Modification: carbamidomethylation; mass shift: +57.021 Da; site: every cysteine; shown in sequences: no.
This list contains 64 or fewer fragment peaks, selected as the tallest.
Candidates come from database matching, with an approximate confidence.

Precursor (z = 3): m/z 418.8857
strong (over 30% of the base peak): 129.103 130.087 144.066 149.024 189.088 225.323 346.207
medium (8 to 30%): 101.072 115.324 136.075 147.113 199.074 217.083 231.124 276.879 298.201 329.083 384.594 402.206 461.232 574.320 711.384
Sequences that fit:
* DTAQKHIDAGAK, probability 99%
PTMs: none
Elemental formula: C52H87N17O19
Precursor error: -0.9 ppm
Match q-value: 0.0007
Fragment annotation:
101.072,immonium Q
129.103,y1-H2O
130.087,y1-NH3
147.113,y1
189.088,a2
199.074,b2-H2O
217.083,b2
231.124,y5++
346.207,y4
461.232,y5
574.320,y6
711.384,y7

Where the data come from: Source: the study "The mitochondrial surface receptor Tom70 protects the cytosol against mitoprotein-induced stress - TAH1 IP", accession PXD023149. Sample: Saccharomyces cerevisiae. Yeast glass-bead lysis in NP-40 buffer, GFP-Trap immunoprecipitation, on-bead trypsin digest, C18 StageTip cleanup; 30 cm C18 column, 90 min gradient, Q Exactive HF, data-dependent top15 HCD. Recorded for this sample: material: cell lysate; extract: GFP-Trap immunoprecipitate. The digesting enzyme was trypsin. Instrument: Q Exactive HF. Note that fragments of known charge are reported as if singly charged.